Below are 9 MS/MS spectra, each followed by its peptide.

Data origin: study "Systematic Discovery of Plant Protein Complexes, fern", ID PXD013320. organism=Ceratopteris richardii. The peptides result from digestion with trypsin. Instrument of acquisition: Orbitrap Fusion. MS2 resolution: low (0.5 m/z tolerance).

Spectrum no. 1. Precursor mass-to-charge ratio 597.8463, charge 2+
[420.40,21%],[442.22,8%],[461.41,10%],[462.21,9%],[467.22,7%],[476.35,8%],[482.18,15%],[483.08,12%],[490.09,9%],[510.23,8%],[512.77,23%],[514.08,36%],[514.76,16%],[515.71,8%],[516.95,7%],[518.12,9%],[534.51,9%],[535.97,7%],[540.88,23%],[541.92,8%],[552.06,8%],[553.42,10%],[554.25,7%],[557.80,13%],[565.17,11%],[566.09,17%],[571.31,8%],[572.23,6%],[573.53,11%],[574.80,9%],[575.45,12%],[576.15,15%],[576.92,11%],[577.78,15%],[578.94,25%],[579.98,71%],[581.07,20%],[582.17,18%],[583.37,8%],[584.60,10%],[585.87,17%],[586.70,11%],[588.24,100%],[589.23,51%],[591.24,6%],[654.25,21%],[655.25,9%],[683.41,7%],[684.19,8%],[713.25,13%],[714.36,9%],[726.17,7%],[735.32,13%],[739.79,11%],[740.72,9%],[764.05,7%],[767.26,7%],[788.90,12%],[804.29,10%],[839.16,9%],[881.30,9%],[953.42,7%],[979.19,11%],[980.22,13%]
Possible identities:
- NQANLPPTLVK, 0.90
Modified residues: none | Formula: C53H91N15O16 | Precursor neutral mass: 1193.678 Da | Residues whose order the peaks leave open: N1-A3, N4-L5, T8-K11
Fragment ions:
442.22 y4-H2O
654.25 y6
655.25 y6 M+1
735.32 b7
881.30 y8

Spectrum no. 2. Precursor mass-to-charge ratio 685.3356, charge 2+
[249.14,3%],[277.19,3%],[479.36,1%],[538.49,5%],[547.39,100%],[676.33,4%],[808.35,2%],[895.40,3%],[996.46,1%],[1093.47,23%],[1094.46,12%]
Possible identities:
- YLPTSEAENFAK, 0.90
Modified residues: none | Formula: C62H92N14O21 | Precursor neutral mass: 1368.657 Da | Residues whose order the peaks leave open: Y1-L2, E6-E8, N9-K12
Fragment ions:
249.14 a2
277.19 b2
479.36 y4
538.49 y10-H2O²⁺
547.39 y10²⁺
676.33 precursor-H2O²⁺
808.35 y7
895.40 y8
996.46 y9
1093.47 y10
1094.46 y10 M+1

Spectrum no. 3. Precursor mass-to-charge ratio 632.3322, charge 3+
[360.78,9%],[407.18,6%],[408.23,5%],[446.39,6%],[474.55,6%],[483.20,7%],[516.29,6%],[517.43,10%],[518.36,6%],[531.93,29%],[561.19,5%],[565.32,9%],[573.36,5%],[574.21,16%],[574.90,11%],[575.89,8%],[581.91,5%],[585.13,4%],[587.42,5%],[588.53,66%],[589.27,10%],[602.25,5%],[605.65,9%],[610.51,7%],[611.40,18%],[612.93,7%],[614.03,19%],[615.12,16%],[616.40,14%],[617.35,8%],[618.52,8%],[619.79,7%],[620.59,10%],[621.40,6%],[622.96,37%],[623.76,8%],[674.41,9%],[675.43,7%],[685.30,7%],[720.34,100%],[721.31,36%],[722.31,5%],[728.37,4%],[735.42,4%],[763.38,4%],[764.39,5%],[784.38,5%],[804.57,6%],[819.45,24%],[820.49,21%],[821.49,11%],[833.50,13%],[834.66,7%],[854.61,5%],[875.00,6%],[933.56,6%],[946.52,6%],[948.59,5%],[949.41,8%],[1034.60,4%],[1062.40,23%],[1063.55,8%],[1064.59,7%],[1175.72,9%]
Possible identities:
- WAM(+15.99)LGVAGM(+15.99)LIPDFLTK, 0.99
Modified residues: oxidation on M3 and oxidation on M9 | Formula: C88H139N19O23S2 | Precursor neutral mass: 1893.975 Da | Residues whose order the peaks leave open: W1-A2, M3-V6, A7-M9, D13-T16
Fragment ions:
360.78 y6²⁺
531.93 b10²⁺
588.53 b11²⁺
611.40 y11²⁺
622.96 y5
674.41 b6
720.34 y6
721.31 y6 M+1
819.45 y15²⁺
833.50 y7
834.66 y7 M+1
875.00 b16²⁺
946.52 y8
949.41 b9
1062.40 b10
1063.55 b10 M+1
1175.72 b11

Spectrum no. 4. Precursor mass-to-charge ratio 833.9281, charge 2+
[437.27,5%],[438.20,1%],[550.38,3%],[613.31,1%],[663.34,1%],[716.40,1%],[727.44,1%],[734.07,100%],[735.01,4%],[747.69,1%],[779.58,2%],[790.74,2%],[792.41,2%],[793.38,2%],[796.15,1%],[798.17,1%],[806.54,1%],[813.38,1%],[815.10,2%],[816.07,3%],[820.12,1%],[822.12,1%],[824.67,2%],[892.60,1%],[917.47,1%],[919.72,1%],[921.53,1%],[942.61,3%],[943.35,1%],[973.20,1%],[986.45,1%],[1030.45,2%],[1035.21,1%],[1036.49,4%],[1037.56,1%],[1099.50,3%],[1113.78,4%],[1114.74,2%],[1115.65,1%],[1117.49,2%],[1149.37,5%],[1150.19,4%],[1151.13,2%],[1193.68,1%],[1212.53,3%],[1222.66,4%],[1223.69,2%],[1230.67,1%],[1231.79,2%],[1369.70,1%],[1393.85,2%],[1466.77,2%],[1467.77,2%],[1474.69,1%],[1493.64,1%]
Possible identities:
- SLPFWDEELLYVR, 0.99
Modified residues: none | Formula: C80H115N17O22 | Precursor neutral mass: 1665.842 Da | Residues whose order the peaks leave open: S1-L2, P3-F4, D6-E7, E8-L9, Y11-R13
Fragment ions:
437.27 y3
438.20 y3 M+1
550.38 y4
734.07 y11²⁺
792.41 y6
1036.49 y8
1037.56 y8 M+1
1099.50 b9-H2O
1212.53 b10-H2O
1222.66 y9
1223.69 y9 M+1

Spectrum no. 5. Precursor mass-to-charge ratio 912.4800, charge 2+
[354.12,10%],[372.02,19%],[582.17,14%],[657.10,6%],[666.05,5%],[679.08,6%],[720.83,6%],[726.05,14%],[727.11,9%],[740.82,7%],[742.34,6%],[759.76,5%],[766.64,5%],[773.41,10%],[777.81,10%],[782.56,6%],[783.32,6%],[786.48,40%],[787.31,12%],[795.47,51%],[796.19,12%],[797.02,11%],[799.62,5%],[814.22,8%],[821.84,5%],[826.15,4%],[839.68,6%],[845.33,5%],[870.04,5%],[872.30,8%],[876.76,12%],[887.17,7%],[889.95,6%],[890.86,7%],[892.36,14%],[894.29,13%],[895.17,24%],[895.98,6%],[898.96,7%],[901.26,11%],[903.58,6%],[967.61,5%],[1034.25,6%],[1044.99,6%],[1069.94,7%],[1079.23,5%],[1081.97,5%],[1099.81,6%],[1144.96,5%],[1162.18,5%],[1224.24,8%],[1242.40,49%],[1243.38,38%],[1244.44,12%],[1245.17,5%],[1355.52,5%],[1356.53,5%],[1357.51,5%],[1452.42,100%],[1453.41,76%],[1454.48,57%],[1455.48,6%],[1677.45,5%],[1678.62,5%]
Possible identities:
- AYHPIPTEEEGINLIK, 0.99
Modified residues: none | Formula: C83H130N20O26 | Precursor neutral mass: 1822.945 Da | Residues whose order the peaks leave open: T7-E9, E10-G11, I12-K16
Fragment ions:
354.12 b3-H2O
372.02 b3
582.17 b5
679.08 b6
786.48 y7
787.31 y7 M+1
795.47 y14²⁺
876.76 y15²⁺
903.58 precursor-H2O²⁺
1224.24 b11
1242.40 y11
1243.38 y11 M+1
1355.52 y12
1356.53 y12 M+1
1452.42 y13
1453.41 y13 M+1

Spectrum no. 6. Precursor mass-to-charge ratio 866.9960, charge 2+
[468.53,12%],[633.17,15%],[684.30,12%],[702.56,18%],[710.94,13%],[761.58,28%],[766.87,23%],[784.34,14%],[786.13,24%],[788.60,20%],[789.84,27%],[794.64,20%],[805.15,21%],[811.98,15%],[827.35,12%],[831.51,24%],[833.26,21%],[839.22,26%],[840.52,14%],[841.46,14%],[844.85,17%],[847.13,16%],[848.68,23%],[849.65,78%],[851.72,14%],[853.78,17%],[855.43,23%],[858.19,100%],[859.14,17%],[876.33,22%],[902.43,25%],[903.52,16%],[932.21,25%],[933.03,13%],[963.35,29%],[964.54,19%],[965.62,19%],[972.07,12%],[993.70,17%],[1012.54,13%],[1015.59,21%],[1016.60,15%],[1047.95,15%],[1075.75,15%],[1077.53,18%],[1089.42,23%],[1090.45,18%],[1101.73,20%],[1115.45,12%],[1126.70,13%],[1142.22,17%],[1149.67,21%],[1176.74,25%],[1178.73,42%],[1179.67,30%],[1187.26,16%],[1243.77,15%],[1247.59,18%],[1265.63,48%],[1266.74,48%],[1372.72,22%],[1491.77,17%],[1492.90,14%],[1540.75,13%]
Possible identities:
- QLLISYLDSEILVAR, 0.90
Modified residues: none | Formula: C79H133N19O24 | Precursor neutral mass: 1731.977 Da | Residues whose order the peaks leave open: Q1-L2, D8-R15
Fragment ions:
468.53 b4
831.51 b7
858.19 precursor-H2O²⁺
902.43 y8
903.52 y8 M+1
1015.59 y9
1016.60 y9 M+1
1178.73 y10
1179.67 y10 M+1
1265.63 y11
1266.74 y11 M+1
1491.77 y13
1492.90 y13 M+1

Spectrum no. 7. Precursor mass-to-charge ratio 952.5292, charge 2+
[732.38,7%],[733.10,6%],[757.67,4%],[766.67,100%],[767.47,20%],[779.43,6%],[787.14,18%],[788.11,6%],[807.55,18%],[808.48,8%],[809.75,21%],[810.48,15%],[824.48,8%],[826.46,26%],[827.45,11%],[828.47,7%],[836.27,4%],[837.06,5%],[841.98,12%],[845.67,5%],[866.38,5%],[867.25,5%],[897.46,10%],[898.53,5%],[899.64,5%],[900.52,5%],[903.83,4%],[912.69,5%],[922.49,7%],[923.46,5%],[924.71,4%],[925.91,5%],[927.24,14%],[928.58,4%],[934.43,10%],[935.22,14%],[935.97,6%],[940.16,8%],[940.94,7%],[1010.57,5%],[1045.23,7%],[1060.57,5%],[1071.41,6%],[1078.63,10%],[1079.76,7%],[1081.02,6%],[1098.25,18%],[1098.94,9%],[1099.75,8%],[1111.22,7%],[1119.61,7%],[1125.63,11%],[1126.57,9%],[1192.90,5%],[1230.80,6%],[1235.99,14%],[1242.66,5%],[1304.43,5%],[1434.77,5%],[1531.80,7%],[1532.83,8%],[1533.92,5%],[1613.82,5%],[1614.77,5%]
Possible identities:
- TLASPPVIDLAPLNTPER, 0.90
Modified residues: none | Formula: C85H142N22O27 | Precursor neutral mass: 1903.044 Da | Residues whose order the peaks leave open: T1-S4, P6-I8, P12-R18
Fragment ions:
766.67 y14²⁺
779.43 b8
826.46 y7
827.45 y7 M+1
897.46 y8
898.53 y8 M+1
1010.57 y9
1060.57 b11-H2O
1078.63 b11
1079.76 b11 M+1
1125.63 y10
1126.57 y10 M+1
1434.77 y13
1531.80 y14
1532.83 y14 M+1

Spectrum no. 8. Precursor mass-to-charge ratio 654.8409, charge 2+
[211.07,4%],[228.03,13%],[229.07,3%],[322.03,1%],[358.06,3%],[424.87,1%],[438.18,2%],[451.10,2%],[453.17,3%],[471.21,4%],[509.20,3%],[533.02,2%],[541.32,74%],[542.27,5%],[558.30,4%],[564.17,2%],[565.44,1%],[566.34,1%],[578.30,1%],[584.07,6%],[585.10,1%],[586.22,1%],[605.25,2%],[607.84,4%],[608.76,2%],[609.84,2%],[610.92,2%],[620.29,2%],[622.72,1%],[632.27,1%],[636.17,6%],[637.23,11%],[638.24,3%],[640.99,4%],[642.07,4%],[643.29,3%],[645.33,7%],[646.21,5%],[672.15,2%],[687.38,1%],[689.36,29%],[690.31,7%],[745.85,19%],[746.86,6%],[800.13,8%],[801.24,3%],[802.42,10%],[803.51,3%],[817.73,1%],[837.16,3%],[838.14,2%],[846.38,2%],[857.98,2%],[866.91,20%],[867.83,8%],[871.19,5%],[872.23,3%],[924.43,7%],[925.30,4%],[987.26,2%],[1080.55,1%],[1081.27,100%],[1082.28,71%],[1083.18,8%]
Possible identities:
- VQPLAYWEFR, 0.99
Modified residues: none | Formula: C64H89N15O15 | Precursor neutral mass: 1307.667 Da | Residues whose order the peaks leave open: P3-L4, E8-R10
Fragment ions:
211.07 b2-NH3
228.03 b2
451.10 y3
509.20 b5
541.32 y8²⁺
605.25 y9²⁺
637.23 y4
638.24 y4 M+1
672.15 b6
800.13 y5
801.24 y5 M+1
871.19 y6
872.23 y6 M+1
1081.27 y8
1082.28 y8 M+1

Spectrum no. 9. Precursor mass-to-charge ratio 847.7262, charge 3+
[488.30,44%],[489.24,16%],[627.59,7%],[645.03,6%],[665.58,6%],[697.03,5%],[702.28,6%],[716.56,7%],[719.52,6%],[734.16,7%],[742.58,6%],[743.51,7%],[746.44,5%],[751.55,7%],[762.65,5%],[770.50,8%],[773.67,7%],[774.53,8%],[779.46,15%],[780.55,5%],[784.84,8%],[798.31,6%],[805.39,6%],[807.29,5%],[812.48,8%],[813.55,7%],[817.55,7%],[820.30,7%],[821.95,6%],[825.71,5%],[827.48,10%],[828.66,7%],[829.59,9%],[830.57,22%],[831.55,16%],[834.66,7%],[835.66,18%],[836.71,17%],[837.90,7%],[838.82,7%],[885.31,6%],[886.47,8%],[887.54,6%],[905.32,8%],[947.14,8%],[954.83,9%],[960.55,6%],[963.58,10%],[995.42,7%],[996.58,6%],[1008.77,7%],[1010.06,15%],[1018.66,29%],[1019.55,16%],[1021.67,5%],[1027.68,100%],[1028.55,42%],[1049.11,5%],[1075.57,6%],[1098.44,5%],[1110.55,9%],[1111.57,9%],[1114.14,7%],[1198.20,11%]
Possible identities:
- FHFNAEVTEQDLDDTYQPPFK, 0.99
Modified residues: none | Formula: C116H161N27O38 | Precursor neutral mass: 2540.157 Da | Residues whose order the peaks leave open: F1-E6, V7-E9, Q10-L12, D14-T15, Y16-Q17, P18-K21
Fragment ions:
488.30 y4
489.24 y4 M+1
716.56 b12²⁺
746.44 b6
779.46 y6
780.55 y6 M+1
827.48 b7-H2O
995.42 y8
1018.66 b17-H2O²⁺
1027.68 b17²⁺
1075.57 b9
1110.55 y9